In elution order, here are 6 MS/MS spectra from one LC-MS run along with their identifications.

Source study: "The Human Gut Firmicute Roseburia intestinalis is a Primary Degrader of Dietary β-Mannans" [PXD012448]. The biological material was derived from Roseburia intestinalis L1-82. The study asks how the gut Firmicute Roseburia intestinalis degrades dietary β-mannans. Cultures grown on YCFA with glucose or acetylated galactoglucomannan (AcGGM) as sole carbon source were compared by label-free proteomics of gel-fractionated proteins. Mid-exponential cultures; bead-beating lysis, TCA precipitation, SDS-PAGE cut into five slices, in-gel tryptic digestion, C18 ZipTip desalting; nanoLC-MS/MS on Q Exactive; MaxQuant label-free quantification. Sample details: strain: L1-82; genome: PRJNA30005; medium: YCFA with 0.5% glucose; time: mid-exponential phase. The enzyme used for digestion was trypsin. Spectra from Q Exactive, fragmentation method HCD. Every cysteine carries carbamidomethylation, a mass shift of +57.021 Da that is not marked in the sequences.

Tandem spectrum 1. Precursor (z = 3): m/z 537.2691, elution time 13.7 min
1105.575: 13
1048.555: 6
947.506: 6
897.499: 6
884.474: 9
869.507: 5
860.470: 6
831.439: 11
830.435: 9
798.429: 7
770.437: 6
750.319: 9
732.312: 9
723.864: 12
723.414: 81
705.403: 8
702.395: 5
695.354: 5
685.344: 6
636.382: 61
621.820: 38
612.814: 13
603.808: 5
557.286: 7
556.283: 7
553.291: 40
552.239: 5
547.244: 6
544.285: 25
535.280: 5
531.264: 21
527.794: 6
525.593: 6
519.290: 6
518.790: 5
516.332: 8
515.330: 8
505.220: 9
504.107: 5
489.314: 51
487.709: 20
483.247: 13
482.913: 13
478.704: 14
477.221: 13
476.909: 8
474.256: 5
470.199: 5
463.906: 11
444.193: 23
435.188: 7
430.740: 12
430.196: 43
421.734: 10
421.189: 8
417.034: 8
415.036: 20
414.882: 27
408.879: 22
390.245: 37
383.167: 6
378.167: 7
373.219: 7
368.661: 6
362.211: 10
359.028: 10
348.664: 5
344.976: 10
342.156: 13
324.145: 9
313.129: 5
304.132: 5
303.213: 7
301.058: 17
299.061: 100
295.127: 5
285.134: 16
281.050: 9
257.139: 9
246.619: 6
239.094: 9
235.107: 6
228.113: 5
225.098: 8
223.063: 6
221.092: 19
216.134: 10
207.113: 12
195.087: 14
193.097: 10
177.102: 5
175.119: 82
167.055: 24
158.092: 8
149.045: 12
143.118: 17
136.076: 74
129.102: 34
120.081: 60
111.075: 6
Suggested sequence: YGFHGTSHSFVSKR
Confidence: very high
Observed mass: 1608.785 Da
Peak assignments: {"175.119": "y1", "723.414": "y6", "136.076": "immonium Y", "636.382": "y5", "120.081": "immonium F", "489.314": "y4", "553.291": "y10(2+)", "621.820": "y11(2+)", "390.245": "y3", "414.882": "y11(3+)", "544.285": "y10-18(2+)", "444.193": "b8(2+)", "531.264": "precursor-18(3+)", "487.709": "b9(2+)", "221.092": "b2", "285.134": "int. FH", "195.087": "int. HG", "478.704": "b9-18(2+)", "477.221": "a4", "483.247": "y13(3+) M+1", "482.913": "y13(3+)", "342.156": "int. GFH", "1105.575": "y10", "612.814": "y11-18(2+)", "430.740": "y7(2+)", "723.864": "y13(2+)", "207.113": "int. SF-28", "463.906": "y12(3+)", "421.734": "y7-18(2+)", "362.211": "y6(2+)", "193.097": "a2", "216.134": "int. SK", "257.139": "int. FH-28", "732.312": "b7-18", "505.220": "b4", "750.319": "b7", "225.098": "int. SH", "158.092": "y1-17", "705.403": "y6-18", "435.188": "b8-18(2+)", "373.219": "y3-17", "303.213": "y2", "860.470": "y7", "383.167": "int. HGTS", "1048.555": "y9", "235.107": "int. SF", "947.506": "y8", "552.239": "b10-18(2+)", "695.354": "y12(2+)", "474.256": "y8(2+)"}

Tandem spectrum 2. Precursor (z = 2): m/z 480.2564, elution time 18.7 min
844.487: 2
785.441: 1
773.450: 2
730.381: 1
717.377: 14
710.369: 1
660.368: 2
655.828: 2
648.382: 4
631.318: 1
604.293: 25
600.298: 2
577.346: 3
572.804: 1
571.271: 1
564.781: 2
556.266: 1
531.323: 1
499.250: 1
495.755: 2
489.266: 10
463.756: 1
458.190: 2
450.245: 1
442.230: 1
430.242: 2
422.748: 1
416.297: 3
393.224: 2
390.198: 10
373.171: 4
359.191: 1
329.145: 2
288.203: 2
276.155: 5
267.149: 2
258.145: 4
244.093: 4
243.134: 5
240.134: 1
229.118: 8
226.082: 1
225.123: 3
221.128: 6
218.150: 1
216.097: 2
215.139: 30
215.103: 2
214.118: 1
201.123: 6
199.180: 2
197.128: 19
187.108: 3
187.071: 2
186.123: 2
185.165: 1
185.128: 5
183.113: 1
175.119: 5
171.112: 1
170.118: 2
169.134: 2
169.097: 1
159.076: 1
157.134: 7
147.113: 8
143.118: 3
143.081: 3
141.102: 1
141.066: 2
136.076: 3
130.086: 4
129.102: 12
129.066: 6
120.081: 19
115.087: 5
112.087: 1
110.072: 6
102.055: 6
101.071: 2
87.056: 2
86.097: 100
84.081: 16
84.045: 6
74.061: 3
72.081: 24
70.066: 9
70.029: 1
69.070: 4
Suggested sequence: EIIDVNEK
Confidence: very high
Observed mass: 958.498 Da
Peak assignments: {"86.097": "immonium L/I", "215.139": "a2", "604.293": "y5", "72.081": "immonium V", "84.081": "immonium K-17", "717.377": "y6", "129.102": "y1-18", "489.266": "y4", "390.198": "y3", "147.113": "y1", "229.118": "int. ID", "201.123": "int. ID-28", "102.055": "a1", "84.045": "immonium E-18", "243.134": "b2", "276.155": "y2", "130.086": "y1-17", "244.093": "int. NE", "373.171": "y3-17", "258.145": "y2-18", "187.108": "int. DV-28", "225.123": "b2-18", "215.103": "int. DV", "186.123": "int. VN-28", "87.056": "immonium N", "329.145": "int. DVN", "216.097": "int. NE-28", "458.190": "int. DVNE", "442.230": "int. IDVN", "214.118": "int. VN", "359.191": "y6(2+)", "226.082": "int. NE-18"}

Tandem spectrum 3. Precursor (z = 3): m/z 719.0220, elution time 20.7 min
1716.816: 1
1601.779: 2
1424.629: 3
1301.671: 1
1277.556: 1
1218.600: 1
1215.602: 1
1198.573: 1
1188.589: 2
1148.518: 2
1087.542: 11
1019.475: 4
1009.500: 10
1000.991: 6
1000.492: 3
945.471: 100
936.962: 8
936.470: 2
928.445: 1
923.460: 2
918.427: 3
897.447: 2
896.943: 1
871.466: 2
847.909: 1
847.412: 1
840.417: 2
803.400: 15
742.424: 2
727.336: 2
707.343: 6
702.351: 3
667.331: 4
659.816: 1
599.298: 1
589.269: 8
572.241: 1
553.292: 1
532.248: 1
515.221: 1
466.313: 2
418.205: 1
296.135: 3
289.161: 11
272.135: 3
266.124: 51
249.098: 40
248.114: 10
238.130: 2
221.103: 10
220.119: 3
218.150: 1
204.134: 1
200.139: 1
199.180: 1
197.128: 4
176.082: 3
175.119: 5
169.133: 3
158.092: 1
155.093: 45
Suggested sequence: HQPVIRFEETDTLGNENR
Confidence: very high
Observed mass: 2154.044 Da
Peak assignments: {"945.471": "y16(2+)", "266.124": "b2", "249.098": "b2-17", "803.400": "y7", "289.161": "y2", "248.114": "b2-18", "1009.500": "y17(2+)", "936.962": "y16-17(2+)", "589.269": "y5", "1000.991": "y17-17(2+)", "175.119": "y1", "197.128": "int. PV", "1019.475": "y9", "702.351": "y6", "1424.629": "y12", "169.133": "int. PV-28", "1000.492": "y17-18(2+)", "272.135": "y2-17", "918.427": "y8", "466.313": "int. PVIR", "897.447": "y15(2+) M+1", "1148.518": "y10", "742.424": "int. PVIRFE", "936.470": "y16-18(2+)", "238.130": "a2", "1277.556": "y11", "847.909": "y14(2+) M+1", "532.248": "y4", "896.943": "y15(2+)", "158.092": "y1-17", "418.205": "y3", "572.241": "y5-17", "515.221": "y4-17", "847.412": "y14(2+)"}

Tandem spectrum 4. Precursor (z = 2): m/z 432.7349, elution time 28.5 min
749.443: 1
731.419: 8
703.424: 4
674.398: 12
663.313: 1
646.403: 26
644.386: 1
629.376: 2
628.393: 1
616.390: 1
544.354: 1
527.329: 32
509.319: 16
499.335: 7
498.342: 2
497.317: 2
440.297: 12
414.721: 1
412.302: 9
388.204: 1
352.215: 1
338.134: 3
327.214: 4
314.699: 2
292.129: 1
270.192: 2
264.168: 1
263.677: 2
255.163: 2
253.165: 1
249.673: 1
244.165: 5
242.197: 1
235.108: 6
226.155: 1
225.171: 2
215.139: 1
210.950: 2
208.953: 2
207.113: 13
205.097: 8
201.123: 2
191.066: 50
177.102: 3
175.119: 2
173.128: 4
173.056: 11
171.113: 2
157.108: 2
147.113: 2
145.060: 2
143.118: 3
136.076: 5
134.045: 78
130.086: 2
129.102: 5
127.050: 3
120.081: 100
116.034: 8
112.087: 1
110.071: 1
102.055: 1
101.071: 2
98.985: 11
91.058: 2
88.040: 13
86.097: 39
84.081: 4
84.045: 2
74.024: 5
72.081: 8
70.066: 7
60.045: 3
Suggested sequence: RIGISFGD
Confidence: very high
Observed mass: 863.455 Da
Peak assignments: {"120.081": "immonium F", "134.045": "y1", "191.066": "y2", "86.097": "immonium L/I", "527.329": "b5", "646.403": "a6", "509.319": "b5-18", "88.040": "immonium D", "207.113": "int. SF-28", "440.297": "b4", "674.398": "b6", "173.056": "y2-18", "412.302": "a4", "205.097": "int. FG", "116.034": "y1-18", "731.419": "b7", "499.335": "a5", "235.108": "int. SF", "703.424": "a7", "173.128": "int. IS-28", "327.214": "b3", "338.134": "y3", "60.045": "immonium S", "143.118": "int. IG-28", "177.102": "int. FG-28", "171.113": "int. IG", "255.163": "b5-18(2+)", "270.192": "b2", "201.123": "int. IS", "242.197": "a2", "112.087": "immonium R-17", "292.129": "int. SFG", "253.165": "b2-17", "264.168": "b5(2+)"}

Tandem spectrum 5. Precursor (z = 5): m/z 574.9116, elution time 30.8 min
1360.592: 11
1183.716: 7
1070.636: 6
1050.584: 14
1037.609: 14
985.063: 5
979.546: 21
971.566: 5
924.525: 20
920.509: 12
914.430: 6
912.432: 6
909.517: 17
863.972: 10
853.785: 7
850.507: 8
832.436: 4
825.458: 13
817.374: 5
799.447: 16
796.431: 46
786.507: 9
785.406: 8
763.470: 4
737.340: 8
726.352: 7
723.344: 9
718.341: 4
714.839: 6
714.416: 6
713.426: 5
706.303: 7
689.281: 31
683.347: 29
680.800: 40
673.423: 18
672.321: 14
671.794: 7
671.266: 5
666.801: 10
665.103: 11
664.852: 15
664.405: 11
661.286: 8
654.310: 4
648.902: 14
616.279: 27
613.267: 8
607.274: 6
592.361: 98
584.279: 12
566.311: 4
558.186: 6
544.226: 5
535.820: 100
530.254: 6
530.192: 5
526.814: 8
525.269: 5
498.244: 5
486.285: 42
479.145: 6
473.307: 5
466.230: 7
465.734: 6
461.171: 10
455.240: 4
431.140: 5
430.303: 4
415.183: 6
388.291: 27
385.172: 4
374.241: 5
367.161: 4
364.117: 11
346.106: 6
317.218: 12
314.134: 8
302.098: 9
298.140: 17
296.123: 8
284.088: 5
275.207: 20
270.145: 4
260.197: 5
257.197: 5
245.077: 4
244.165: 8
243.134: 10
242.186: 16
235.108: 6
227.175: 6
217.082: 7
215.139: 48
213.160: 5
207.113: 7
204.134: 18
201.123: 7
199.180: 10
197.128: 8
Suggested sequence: TLPSEM(ox)DIKLEGDEIIVTRPNDLKK
Confidence: very high
Observed mass: 2869.522 Da
Peak assignments: {"535.820": "y9(2+)", "592.361": "y10(2+)", "215.139": "b2", "486.285": "y8(2+)", "689.281": "int. PSEM(ox)DI", "388.291": "y3", "275.207": "y2", "799.447": "y14(2+)", "648.902": "y11(2+)", "920.509": "y16(2+)", "364.117": "int. SEM(ox)", "863.972": "y15(2+)", "461.171": "int. PSEM(ox)", "302.098": "int. EGD", "723.344": "b13(2+)", "197.128": "b2-18", "526.814": "y9-18(2+)", "296.123": "int. PSE-18", "314.134": "int. PSE", "853.785": "y22(3+)", "1183.716": "y10", "479.145": "int. SEM(ox)D", "1070.636": "y9", "415.183": "int. LEGD", "346.106": "int. SEM(ox)-18", "714.839": "b13-17(2+)", "714.416": "y6", "971.566": "y8", "431.140": "int. EGDE", "713.426": "y12(2+)", "257.197": "y2-18", "284.088": "int. EGD-18"}

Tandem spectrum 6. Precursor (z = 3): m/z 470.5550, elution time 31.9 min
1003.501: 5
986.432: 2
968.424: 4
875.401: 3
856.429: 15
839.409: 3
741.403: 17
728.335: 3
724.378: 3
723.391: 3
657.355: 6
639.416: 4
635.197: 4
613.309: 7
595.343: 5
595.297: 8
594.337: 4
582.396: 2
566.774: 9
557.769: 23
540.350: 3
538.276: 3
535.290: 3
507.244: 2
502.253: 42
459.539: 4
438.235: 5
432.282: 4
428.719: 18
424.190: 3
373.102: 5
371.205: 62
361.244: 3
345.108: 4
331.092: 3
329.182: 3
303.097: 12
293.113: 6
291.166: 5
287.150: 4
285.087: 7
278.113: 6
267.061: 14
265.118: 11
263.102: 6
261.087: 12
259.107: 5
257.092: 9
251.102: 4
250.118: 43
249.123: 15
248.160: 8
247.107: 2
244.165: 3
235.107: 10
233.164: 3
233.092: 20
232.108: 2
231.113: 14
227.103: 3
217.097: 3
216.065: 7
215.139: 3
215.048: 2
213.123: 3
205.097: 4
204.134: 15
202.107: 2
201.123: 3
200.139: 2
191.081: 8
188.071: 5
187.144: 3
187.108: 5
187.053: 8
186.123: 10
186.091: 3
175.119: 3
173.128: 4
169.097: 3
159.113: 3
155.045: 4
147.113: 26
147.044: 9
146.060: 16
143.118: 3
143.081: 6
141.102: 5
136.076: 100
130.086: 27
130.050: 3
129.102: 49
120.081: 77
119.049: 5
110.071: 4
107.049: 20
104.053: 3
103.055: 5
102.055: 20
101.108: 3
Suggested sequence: NYEFDFRFSGK
Confidence: very high
Observed mass: 1408.643 Da
Peak assignments: {"136.076": "immonium Y", "120.081": "immonium F", "371.205": "y6(2+)", "129.102": "y1-18", "250.118": "a2", "502.253": "y8(2+)", "130.086": "y1-17", "147.113": "y1", "557.769": "y9-18(2+)", "102.055": "immonium E", "428.719": "y7(2+)", "741.403": "y6", "204.134": "y2", "856.429": "y7", "261.087": "b2-17", "265.118": "int. YE-28", "235.107": "int. FS", "186.123": "y2-18", "566.774": "y9(2+)", "278.113": "b2", "293.113": "int. YE", "263.102": "int. FD", "291.166": "y3", "1003.501": "y8", "438.235": "y4", "187.108": "y2-17", "594.337": "y5", "101.108": "immonium K", "724.378": "y6-17", "538.276": "int. FRFS", "217.097": "int. FS-18", "839.409": "y7-17", "723.391": "y6-18"}